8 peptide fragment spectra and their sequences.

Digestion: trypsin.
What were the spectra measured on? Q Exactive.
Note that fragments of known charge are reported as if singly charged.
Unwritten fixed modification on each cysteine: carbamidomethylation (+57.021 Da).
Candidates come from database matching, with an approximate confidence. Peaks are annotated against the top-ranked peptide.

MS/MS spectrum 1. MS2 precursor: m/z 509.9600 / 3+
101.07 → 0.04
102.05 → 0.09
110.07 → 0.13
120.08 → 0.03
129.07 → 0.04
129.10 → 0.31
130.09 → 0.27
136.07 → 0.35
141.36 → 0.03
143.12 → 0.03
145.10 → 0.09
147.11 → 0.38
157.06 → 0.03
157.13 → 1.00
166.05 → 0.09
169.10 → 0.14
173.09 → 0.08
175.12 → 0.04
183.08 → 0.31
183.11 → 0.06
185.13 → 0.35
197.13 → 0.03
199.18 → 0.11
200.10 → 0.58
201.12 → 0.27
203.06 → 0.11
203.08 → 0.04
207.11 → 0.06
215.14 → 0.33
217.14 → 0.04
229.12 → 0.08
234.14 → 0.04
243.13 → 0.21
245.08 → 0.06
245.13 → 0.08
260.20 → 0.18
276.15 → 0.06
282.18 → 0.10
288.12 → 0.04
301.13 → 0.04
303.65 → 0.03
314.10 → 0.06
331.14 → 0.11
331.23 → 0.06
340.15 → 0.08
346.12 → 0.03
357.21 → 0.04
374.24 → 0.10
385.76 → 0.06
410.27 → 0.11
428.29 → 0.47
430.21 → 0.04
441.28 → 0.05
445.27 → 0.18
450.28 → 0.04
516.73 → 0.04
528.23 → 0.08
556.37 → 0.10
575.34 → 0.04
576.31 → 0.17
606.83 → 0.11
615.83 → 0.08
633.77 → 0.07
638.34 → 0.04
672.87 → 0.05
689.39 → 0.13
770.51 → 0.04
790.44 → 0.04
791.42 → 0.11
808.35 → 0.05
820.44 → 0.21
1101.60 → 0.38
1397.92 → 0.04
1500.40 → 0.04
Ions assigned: immonium E (102.05), y1-H2O (129.10), y1-NH3 (130.09), y1 (147.11), a2 (157.13), b2 (185.13), y2 (260.20), int. PAL (282.18), y3 (331.23), int. DET (346.12), y7++ (385.76), y4-H2O (410.27), y4 (428.29), y8-H2O++ (441.28), y8++ (450.28), y5 (556.37), y11-H2O++ (606.83), y11++ (615.83), y7 (770.51), y10 (1101.60)
Best hit: ALIESDETLKPALK
Conf.: almost certain

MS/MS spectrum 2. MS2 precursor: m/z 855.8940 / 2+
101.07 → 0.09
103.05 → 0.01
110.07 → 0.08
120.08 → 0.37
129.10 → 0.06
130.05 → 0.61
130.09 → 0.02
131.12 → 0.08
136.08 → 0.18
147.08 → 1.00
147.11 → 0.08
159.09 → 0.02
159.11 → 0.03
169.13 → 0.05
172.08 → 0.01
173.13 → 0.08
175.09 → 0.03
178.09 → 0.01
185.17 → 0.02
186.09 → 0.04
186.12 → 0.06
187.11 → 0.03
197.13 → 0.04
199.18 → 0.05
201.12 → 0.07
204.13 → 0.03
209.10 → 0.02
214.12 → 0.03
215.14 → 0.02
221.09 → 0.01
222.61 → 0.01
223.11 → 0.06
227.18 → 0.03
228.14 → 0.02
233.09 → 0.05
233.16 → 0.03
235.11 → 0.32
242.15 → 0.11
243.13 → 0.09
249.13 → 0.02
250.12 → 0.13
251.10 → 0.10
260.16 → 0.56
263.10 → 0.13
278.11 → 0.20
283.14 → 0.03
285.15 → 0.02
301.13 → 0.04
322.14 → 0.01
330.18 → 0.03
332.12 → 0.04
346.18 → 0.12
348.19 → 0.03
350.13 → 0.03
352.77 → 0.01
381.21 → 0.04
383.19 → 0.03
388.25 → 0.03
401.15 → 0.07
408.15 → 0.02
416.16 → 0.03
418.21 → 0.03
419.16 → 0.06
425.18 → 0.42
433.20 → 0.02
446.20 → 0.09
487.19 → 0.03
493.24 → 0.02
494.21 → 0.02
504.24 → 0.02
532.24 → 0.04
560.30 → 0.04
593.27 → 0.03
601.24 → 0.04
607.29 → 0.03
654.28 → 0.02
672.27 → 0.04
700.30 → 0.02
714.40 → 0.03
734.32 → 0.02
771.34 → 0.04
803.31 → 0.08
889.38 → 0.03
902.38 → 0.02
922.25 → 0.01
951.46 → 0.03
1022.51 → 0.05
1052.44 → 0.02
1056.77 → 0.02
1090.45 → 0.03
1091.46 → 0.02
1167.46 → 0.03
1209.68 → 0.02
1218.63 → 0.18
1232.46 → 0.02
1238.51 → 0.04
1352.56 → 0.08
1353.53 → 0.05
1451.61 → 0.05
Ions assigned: immonium Q (101.07), immonium H (110.07), immonium F (120.08), y1-NH3 (130.05), immonium Y (136.08), y1 (147.08), int. SI-CO (173.13), int. NV-CO (186.12), int. SI (201.12), int. AH (209.10), int. NV (214.12), a2 (235.11), y2-H2O (242.15), y2-NH3 (243.13), y2 (260.16), b2 (263.10), int. ANV (285.15), int. HY (301.13), a3 (322.14), b3-H2O (332.12), b3 (350.13), b4-H2O (419.16), b5-H2O (532.24), b7-H2O (734.32), b8 (889.38), b9 (1052.44), b10 (1167.46), b11 (1238.51), b12 (1352.56), b13 (1451.61)
Best hit: DFSSIMAHYDANVLQ
Conf.: almost certain

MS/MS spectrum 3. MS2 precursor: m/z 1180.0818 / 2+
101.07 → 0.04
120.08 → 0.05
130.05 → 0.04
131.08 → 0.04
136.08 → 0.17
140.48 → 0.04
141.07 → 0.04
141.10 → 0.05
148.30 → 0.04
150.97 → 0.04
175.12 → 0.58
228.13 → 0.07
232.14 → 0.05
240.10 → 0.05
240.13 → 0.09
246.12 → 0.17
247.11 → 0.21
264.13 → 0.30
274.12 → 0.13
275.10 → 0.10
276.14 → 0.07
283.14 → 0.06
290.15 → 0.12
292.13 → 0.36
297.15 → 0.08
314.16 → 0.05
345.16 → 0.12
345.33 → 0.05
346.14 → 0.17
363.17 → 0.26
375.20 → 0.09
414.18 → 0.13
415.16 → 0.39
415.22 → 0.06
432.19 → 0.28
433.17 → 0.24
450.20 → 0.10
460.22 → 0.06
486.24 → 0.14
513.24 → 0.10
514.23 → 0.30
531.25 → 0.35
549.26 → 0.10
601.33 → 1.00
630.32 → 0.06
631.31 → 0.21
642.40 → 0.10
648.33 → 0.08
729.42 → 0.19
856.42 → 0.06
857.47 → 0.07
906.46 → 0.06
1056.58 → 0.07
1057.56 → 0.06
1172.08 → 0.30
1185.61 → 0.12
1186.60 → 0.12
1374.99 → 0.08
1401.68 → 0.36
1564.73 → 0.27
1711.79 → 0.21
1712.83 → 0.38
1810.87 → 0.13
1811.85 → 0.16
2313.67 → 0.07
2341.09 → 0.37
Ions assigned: a1 (101.07), immonium F (120.08), immonium Y (136.08), y1 (175.12), a2 (264.13), b2-H2O (274.12), b2-NH3 (275.10), y2 (290.15), b2 (292.13), b3-H2O (345.16), b3-NH3 (346.14), b3 (363.17), b4-H2O (432.19), b4-NH3 (433.17), b4 (450.20), b5-H2O (531.25), b5 (549.26), y5 (601.33), b6-H2O (630.32), b6-NH3 (631.31), b6 (648.33), y6 (729.42), y14++ (856.42), y7 (857.47), y9 (1056.58), y10 (1185.61), y12 (1401.68), y15 (1810.87)
Best hit: QYASVVFYTDEAQQKPTIDR
Conf.: almost certain

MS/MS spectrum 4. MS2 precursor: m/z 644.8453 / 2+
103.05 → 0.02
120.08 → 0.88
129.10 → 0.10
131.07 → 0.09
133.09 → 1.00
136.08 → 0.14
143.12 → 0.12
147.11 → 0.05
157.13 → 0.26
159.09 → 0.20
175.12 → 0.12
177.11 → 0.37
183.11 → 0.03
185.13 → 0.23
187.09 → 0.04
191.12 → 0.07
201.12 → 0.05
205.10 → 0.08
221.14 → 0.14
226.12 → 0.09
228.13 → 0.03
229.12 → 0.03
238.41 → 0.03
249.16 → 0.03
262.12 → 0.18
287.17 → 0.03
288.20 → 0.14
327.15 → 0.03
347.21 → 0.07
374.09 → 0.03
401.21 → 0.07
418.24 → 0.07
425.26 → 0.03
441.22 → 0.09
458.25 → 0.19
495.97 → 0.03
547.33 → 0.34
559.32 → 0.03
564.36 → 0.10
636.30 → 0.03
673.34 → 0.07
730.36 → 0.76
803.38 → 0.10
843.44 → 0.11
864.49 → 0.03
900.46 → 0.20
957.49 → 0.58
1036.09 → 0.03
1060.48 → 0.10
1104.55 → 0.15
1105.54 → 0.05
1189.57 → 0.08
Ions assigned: immonium F (120.08), a2 (157.13), immonium W (159.09), y1 (175.12), b2 (185.13), int. FG (205.10), int. QP (226.12), int. GGI (228.13), int. FGG (262.12), y3-NH3 (441.22), y3 (458.25), b6 (559.32), y5 (673.34), y6 (730.36), y7 (843.44), y8 (900.46), y9 (957.49), y10 (1104.55)
Best hit: LAFGGIGSQPWR
Conf.: almost certain

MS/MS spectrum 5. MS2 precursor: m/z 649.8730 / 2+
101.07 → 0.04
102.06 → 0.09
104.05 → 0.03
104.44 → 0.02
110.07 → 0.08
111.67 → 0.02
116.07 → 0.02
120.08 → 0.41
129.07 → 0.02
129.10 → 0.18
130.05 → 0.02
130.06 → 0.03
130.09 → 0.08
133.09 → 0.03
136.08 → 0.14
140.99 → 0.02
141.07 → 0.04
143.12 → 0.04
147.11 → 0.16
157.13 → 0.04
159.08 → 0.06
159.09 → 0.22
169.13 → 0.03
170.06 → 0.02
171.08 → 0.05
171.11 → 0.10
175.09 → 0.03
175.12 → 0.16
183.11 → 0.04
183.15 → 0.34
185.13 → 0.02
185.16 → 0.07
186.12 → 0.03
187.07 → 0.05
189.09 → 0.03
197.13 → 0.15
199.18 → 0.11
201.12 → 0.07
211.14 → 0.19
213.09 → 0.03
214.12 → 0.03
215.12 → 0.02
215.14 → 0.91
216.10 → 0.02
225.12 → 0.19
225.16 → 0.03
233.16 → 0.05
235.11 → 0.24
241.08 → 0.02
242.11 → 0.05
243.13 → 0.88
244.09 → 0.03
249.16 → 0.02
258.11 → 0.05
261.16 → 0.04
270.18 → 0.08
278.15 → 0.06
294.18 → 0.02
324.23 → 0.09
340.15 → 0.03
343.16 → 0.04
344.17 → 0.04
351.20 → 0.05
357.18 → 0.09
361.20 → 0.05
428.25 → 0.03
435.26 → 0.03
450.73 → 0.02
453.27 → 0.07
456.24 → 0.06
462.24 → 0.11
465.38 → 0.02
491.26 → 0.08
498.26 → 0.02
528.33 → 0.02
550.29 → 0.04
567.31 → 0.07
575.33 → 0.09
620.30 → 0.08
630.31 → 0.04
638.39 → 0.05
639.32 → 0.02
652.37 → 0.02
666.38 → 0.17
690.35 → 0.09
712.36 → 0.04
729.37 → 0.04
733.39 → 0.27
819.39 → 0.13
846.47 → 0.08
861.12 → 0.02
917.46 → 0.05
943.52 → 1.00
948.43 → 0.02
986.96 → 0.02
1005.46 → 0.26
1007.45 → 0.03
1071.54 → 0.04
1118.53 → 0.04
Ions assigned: a1 (102.06), immonium M (104.05), y1-H2O (129.10), y1-NH3 (130.09), y1 (147.11), int. IP-CO (183.15), int. NV-CO (186.12), int. IP (211.14), int. NV (214.12), a2 (215.14), int. EN-CO (216.10), b2-H2O (225.12), b2 (243.13), int. EN (244.09), y2 (278.15), int. LIP (324.23), int. ENV (343.16), int. LEN (357.18), b4-H2O (435.26), b4 (453.27), int. LENV (456.24), y4 (491.26), int. PLLEN (567.31), y5 (620.30), int. PLLENV (666.38), y6 (733.39), y7 (846.47), y8 (943.52)
Best hit: ELIPLLENVMK
Conf.: almost certain

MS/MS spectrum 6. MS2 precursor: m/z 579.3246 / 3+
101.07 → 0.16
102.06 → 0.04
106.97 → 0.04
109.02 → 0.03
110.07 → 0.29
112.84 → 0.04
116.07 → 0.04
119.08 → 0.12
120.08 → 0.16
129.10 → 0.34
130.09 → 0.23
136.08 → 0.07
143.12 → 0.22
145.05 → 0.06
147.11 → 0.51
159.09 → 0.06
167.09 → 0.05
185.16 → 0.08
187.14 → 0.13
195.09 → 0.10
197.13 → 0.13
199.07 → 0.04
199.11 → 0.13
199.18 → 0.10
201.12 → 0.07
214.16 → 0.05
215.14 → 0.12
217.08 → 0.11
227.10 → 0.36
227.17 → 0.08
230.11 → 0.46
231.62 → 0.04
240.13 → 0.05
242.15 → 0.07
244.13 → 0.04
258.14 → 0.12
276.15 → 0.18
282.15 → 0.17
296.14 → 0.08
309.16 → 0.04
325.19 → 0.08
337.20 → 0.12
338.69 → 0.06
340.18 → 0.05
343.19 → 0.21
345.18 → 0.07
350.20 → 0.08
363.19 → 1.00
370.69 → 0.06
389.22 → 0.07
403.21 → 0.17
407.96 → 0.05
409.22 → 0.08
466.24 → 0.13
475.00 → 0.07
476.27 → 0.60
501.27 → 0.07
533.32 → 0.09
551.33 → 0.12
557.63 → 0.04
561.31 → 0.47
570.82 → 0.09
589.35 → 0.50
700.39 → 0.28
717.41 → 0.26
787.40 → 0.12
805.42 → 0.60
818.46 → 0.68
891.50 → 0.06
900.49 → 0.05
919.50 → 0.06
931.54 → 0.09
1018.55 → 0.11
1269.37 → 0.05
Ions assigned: immonium Q (101.07), immonium E (102.06), immonium H (110.07), y1-H2O (129.10), y1-NH3 (130.09), a2 (143.12), y1 (147.11), int. GH-CO (167.09), int. TL-CO (187.14), int. GH (195.09), int. TL-H2O (197.13), int. SE-H2O (199.07), int. PE-CO (199.11), int. LL-CO (199.18), int. LS (201.12), int. TL (215.14), int. SE (217.08), int. PE (227.10), int. LL (227.17), int. TQ (230.11), int. QL (242.15), y2-H2O (258.14), y2 (276.15), int. GHT (296.14), b7++ (338.69), int. LPE (340.18), int. LTQ (343.19), y6-H2O++ (350.20), y3 (363.19), b8++ (403.21), int. LGHT (409.22), b5 (466.24), y4 (476.27), b10-H2O++ (501.27), b6-H2O (561.31), y5 (589.35), y6-NH3 (700.39), y6 (717.41), b8-H2O (787.40), b8 (805.42), y7 (818.46), b9-H2O (900.49), y8 (931.54)
Best hit: GLGHTLPELTQLLSEK
Conf.: almost certain

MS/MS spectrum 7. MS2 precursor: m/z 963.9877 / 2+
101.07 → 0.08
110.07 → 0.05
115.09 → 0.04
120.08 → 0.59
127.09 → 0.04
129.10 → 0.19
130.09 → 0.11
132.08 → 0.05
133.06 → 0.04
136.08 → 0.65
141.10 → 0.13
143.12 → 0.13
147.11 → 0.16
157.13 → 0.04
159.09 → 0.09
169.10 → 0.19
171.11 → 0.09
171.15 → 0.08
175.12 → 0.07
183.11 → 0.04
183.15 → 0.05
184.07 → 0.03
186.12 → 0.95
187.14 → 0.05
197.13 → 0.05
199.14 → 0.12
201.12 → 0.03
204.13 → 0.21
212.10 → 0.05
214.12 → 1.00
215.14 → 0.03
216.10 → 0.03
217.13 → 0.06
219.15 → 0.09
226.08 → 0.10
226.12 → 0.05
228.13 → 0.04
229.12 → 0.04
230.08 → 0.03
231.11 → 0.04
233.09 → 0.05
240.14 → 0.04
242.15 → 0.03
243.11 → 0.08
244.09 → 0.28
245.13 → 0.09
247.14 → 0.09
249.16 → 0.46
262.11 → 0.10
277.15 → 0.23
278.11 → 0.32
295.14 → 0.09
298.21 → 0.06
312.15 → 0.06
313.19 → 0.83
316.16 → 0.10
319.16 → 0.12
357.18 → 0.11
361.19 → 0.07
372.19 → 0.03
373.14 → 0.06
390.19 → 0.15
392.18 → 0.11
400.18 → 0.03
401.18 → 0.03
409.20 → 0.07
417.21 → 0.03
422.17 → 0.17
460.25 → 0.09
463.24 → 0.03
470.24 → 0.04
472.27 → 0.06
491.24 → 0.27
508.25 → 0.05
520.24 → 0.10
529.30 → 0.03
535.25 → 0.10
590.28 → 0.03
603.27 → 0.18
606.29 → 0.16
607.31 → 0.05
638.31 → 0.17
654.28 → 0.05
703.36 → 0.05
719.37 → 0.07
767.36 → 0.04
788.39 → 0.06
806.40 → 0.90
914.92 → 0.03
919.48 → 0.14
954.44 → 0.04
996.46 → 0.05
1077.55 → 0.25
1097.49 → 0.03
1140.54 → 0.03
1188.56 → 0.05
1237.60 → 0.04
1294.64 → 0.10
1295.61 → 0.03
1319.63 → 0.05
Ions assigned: immonium Q (101.07), y1-H2O (129.10), y1-NH3 (130.09), immonium Y (136.08), y1 (147.11), a2 (249.16), b2 (277.15), b3 (392.18), y3 (422.17), b4 (520.24), y4 (535.25), y5 (606.29), y6 (719.37), y8 (996.46), y10 (1237.60), y11 (1294.64)
Best hit: YIDQIGLQNYLALCDK
Conf.: almost certain

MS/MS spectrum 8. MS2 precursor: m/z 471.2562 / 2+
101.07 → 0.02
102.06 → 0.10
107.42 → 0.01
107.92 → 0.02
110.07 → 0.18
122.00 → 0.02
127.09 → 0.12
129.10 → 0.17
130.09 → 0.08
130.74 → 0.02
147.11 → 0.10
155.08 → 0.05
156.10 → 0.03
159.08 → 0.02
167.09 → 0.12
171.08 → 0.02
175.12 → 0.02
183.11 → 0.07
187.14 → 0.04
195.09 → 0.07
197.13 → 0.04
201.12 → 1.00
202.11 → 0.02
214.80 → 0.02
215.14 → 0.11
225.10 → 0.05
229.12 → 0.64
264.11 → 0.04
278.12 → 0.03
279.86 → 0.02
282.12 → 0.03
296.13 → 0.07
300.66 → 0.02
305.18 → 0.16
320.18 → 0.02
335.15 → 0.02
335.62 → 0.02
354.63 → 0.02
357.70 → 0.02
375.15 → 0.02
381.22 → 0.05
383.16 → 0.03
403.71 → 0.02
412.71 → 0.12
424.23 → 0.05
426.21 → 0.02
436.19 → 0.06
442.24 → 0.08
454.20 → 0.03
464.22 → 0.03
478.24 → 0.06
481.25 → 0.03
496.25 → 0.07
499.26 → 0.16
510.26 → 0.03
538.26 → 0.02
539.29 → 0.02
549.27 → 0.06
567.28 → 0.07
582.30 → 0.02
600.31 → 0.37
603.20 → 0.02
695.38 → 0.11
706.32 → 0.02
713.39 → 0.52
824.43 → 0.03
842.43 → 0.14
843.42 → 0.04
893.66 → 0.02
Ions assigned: immonium E (102.06), immonium H (110.07), y1-H2O (129.10), y1-NH3 (130.09), y1 (147.11), int. TG (159.08), int. GH-CO (167.09), int. LT-CO (187.14), int. GH (195.09), int. LT-H2O (197.13), a2 (201.12), int. LT (215.14), int. HS (225.10), b2 (229.12), int. GHS-H2O (264.11), int. TGH-H2O (278.12), int. GHS (282.12), int. TGH (296.13), y6++ (300.66), y3 (305.18), int. TGHS (383.16), y8-H2O++ (412.71), y4-H2O (424.23), y4 (442.24), y5 (499.26), y6-H2O (582.30), y6 (600.31), y7-H2O (695.38), y7 (713.39), y8-H2O (824.43), y8 (842.43)
Best hit: VELTGHSAK
Conf.: almost certain